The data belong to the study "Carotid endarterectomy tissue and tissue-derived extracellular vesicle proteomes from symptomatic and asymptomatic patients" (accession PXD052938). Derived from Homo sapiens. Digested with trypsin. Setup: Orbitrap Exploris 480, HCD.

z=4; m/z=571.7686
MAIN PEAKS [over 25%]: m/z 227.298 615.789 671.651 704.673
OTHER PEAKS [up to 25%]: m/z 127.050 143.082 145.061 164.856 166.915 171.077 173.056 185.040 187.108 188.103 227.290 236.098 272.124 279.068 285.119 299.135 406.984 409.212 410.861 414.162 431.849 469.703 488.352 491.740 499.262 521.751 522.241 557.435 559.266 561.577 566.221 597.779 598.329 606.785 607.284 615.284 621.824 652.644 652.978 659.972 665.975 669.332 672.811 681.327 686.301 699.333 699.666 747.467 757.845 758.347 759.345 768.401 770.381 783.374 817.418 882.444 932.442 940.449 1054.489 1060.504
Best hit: GDVGIRGDP[+15.9949]GNP[+15.9949]GQDSQERGP[+15.9949]K 75% / something unlisted 25%
Measured neutral mass: 2283.045 Da
What each peak is:
mz,ion
143.082,int. P[+15.9949]G-CO
145.061,a2
171.077,int. P[+15.9949]G
173.056,b2
272.124,b3
285.119,int. P[+15.9949]GN
299.135,int. P[+15.9949]GQ
409.212,y7^2
410.861,y11^3
414.162,int. P[+15.9949]GQD
521.751,y9-H2O^2
522.241,y9-NH3^2
559.266,y10^2
598.329,b6
606.785,y11-H2O^2
607.284,y11-H2O^2+i
615.789,y11^2
652.644,y18^3
652.978,y18^3+i
671.651,y19^3
672.811,y12^2
704.673,y20^3
757.845,y14^2
758.347,y14^2+i
770.381,b8
817.418,y7
932.442,y8
940.449,b10
1054.489,b11
1060.504,y9